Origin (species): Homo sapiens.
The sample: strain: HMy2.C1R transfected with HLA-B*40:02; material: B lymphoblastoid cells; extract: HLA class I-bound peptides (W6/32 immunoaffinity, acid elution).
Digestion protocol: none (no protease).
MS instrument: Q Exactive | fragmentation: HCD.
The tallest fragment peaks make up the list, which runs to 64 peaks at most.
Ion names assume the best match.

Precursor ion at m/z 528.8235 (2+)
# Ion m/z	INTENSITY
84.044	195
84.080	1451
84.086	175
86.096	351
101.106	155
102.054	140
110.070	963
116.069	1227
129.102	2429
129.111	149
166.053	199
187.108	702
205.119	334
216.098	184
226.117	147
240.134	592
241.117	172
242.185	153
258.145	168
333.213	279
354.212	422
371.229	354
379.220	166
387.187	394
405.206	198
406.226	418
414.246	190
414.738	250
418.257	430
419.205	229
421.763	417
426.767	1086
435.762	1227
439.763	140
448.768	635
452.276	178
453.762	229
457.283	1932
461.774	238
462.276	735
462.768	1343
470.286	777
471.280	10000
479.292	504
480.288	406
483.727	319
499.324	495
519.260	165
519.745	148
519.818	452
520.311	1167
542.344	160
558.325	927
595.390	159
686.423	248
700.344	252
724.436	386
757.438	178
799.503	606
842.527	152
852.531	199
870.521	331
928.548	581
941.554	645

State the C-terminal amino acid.
V = valine.

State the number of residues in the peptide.
9 residues long.

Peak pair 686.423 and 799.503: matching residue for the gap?
Measured gap 113.080 versus residue mass 113.084: a match to leucine or isoleucine (L/I).

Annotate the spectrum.
immonium E-H2O (84.044), immonium K-NH3 (84.080), immonium L/I (86.096), a1+ (101.106), immonium E (102.054), y2-H2O+ (187.108), y2+ (205.119), b2-H2O+ (240.134), b2-NH3+ (241.117), b2+ (258.145), y3+ (333.213), b6-NH3++ (354.212), b3+ (371.229), b7-NH3++ (418.257), b7++ (426.767), b8-NH3++ (461.774), b8++ (470.286), b4+ (499.324), p-H2O++ (519.818), p-NH3++ (520.311), y5+ (558.325), y6+ (686.423), b6+ (724.436), y7+ (799.503), b7+ (852.531), y8+ (928.548)

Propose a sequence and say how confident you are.
KELKPQKSV
Estimated confidence: very strong